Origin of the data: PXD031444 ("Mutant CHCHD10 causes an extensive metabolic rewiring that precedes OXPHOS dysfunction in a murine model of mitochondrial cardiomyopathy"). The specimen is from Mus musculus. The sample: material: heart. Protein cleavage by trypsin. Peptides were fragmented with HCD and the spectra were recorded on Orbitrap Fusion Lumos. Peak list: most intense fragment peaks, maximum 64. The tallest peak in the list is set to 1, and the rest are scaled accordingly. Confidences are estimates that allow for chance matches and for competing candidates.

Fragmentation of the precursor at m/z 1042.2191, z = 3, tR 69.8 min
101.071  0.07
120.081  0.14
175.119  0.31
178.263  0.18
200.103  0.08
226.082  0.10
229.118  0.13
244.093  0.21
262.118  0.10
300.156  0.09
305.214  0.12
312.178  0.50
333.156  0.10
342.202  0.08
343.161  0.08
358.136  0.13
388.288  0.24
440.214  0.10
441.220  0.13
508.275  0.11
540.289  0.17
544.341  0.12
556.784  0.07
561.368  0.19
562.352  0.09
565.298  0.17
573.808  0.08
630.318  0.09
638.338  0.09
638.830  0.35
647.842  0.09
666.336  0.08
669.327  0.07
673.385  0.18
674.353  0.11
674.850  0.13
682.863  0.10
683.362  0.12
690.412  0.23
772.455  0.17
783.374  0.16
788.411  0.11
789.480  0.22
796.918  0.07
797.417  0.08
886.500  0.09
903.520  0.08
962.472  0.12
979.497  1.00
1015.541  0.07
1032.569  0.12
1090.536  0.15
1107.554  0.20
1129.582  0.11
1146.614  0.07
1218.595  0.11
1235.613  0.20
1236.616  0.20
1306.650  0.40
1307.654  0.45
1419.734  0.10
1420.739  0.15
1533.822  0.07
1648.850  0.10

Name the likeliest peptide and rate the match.
QK[TMTpro]EVNENFAIDLIAQQPVNEVEHR
Confidence: 0.99

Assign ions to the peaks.
y1 175.119
y2 312.178
y3 441.220
y4 540.289
y5 669.327
y6 783.374
y8 979.497
y9 1107.554
y10 1235.613
y11 1306.650
y12 1419.734
b2 561.368
b3 690.412
b4 789.480
b5 903.520
b6 1032.569
b7 1146.614
b7++ 573.808
b9++ 682.863
b11++ 796.918
y8-NH3 962.472
y9-NH3 1090.536
y10-NH3 1218.595
b2-NH3 544.341
b3-NH3 673.385
b4-NH3 772.455
b5-NH3 886.500
b6-NH3 1015.541
b6-NH3++ 508.275
b7-NH3 1129.582
b7-NH3++ 565.298
b8-H2O++ 638.338
b8-NH3++ 638.830
b9-NH3++ 674.353
a1 101.071
int. AQ 200.103
int. NE-H2O 226.082
int. EV 229.118
int. NE 244.093
int. NF 262.118
int. AID 300.156
int. NFA 333.156
int. IDL 342.202
int. EVN 343.161
int. NEN 358.136
int. PVNE 440.214
int. K[TMTpro]E 562.352
Imm-F 120.081
cleaved tag 305.214
b9-NH3++ M+1 674.850
b9++ M+1 683.362
b11++ M+1 797.417
y10 M+1 1236.616
y11 M+1 1307.654
y12 M+1 1420.739

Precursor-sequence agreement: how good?
Since the calculated m/z is 1042.2164, the error works out to +2.6 ppm.

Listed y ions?
y1, y2, y3, y4, y5, y6, y8, y9, y10, y11 and y12.

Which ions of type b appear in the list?
b2, b3, b4, b5, b6, b7, b9 and b11.